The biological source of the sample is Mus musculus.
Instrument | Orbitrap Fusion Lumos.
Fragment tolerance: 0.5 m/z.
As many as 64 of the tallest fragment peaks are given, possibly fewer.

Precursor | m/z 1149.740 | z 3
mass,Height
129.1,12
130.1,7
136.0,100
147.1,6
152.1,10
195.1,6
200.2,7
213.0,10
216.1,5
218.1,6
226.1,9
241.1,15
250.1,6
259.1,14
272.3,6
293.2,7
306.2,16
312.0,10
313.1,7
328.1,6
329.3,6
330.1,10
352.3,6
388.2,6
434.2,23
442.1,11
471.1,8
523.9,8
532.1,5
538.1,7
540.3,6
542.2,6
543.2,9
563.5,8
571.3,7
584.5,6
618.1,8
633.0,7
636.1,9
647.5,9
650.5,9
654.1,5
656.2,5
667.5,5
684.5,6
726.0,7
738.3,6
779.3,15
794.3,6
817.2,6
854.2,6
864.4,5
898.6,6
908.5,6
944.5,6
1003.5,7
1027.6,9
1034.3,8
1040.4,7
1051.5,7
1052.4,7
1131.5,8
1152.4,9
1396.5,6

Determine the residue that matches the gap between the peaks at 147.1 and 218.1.
Subtraction gives 71.0, which matches the residue mass of alanine (A) (71.0).

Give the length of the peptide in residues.
28 amino acid residues.

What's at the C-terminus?
K, that is, lysine.

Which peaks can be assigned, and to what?
y_1 +K at 147.1 | y_2 +A at 218.1 | y_4 +SE at 434.2 | y_6 +SE at 650.5 | y_7 +E at 779.3 | y_8 +E at 908.5 | y_10 +DE at 1152.4 | y_12 +ED at 1396.5 | b_4 at 442.1 | b_5 +E at 571.3 | y_1-H2O at 129.1 | y_2-H2O at 200.2 | y_3-H2O at 329.3 | y_3-NH3 at 330.1 | b_9-H3PO4 at 1027.6 | a_5 at 543.2

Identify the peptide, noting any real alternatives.
#1 IAKEEES[Phospho]EEES[Phospho]NEEEEEDDEEESESEAK - confident, 99%